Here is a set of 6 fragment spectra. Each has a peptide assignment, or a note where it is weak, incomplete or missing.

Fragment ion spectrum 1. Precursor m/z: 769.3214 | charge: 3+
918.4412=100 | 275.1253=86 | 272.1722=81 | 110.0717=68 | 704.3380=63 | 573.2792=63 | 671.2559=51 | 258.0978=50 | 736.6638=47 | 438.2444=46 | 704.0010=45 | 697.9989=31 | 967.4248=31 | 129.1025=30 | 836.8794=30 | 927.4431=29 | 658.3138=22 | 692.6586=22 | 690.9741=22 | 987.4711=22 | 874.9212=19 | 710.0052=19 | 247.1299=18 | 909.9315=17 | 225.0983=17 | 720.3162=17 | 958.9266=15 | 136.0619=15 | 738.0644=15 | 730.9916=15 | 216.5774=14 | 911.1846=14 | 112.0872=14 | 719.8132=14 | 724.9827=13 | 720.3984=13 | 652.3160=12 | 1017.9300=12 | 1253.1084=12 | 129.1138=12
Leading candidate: unknown
Precursor neutral mass: 2304.942 Da

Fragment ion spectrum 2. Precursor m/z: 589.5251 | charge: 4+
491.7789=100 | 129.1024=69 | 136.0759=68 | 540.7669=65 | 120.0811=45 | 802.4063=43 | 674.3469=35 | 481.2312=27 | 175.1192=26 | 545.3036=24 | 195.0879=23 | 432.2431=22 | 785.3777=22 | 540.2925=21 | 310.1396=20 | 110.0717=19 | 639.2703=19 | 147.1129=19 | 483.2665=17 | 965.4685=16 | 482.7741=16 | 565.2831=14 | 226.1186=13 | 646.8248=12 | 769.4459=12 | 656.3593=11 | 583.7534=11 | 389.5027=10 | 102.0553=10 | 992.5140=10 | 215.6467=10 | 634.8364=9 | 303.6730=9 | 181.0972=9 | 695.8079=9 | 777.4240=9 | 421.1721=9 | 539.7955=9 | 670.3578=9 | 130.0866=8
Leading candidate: unidentified
Precursor neutral mass: 2354.071 Da

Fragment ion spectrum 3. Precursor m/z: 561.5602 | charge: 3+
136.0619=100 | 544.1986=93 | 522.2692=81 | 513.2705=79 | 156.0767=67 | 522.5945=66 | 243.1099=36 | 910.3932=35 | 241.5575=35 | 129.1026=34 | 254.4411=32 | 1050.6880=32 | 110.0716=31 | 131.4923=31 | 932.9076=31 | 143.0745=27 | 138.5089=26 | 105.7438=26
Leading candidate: unassigned
Precursor neutral mass: 1681.659 Da

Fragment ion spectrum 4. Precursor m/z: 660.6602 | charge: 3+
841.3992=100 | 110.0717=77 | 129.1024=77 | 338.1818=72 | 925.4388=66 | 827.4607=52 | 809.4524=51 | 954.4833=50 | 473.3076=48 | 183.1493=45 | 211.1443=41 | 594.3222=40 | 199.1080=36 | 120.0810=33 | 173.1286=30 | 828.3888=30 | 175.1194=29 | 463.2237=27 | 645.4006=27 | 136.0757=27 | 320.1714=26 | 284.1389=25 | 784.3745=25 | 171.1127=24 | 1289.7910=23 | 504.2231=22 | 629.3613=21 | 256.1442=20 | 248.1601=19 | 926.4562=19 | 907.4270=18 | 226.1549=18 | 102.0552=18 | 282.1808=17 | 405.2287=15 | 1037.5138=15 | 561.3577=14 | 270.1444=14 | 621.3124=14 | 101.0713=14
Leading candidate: SLHPWYGITPTSS(+79.97)PKTK (confidence 90%); or SLHPWYGITPTS(+79.97)SPKTK (confidence 10%)
Cleavages seen: 9 of 16; Protein: MICAL-like protein 1 (MICALL1, Q8N3F8); Protein positions: 459-475; Precursor neutral mass: 1978.959 Da; Order taken from the database: S1-H3, P4-W5, T11-S13, P14-K15, T16-K17
Explained peaks under the best match:
248.1601: y2
473.3076: y4
828.3888: y7
925.4388: y8
463.2237: y8^2
338.1818: b3
621.3124: b5
784.3745: b6
841.3992: b7
954.4833: b8
129.1024: y1-H2O
629.3613: y6-H3PO4
827.4607: y8-H3PO4
907.4270: y8-H2O
320.1714: b3-H2O
1037.5138: b9-H2O
173.1286: a2
171.1127: GI internal
199.1080: TP internal
226.1549: PK internal
256.1442: PW-CO internal
284.1389: PW internal
504.2231: PWYG internal
110.0717: H immonium
136.0757: Y immonium
926.4562: y8 M+1

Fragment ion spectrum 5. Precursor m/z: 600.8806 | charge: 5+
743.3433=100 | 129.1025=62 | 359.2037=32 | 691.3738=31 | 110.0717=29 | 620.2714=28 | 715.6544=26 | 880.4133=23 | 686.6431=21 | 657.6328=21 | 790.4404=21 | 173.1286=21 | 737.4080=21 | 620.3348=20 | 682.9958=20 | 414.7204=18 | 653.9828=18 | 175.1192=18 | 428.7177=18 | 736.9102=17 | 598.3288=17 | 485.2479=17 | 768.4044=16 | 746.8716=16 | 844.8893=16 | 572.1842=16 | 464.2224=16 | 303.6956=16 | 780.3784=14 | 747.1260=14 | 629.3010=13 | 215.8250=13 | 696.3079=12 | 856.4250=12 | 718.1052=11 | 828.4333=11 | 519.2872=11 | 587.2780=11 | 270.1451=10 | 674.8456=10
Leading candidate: unidentified
Precursor neutral mass: 2999.367 Da

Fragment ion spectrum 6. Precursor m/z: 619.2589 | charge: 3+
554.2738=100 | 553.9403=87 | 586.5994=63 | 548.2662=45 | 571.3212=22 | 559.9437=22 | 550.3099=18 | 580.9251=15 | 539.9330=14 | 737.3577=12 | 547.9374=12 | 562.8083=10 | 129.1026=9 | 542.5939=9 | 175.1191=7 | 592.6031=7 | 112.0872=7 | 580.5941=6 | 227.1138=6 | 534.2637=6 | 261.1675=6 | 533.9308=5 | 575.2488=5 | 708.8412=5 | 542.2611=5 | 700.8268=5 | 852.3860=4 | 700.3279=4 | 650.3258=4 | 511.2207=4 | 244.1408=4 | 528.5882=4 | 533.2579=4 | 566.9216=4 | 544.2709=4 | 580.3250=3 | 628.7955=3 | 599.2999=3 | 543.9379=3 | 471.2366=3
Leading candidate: no confident match
Precursor neutral mass: 1854.755 Da

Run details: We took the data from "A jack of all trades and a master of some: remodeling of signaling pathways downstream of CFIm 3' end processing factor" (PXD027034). This sample is of Homo sapiens origin. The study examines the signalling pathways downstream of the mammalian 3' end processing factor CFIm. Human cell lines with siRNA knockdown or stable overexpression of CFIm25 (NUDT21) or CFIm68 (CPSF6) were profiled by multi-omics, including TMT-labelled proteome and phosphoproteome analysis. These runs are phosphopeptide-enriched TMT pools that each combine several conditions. Instrument used: Q Exactive HF.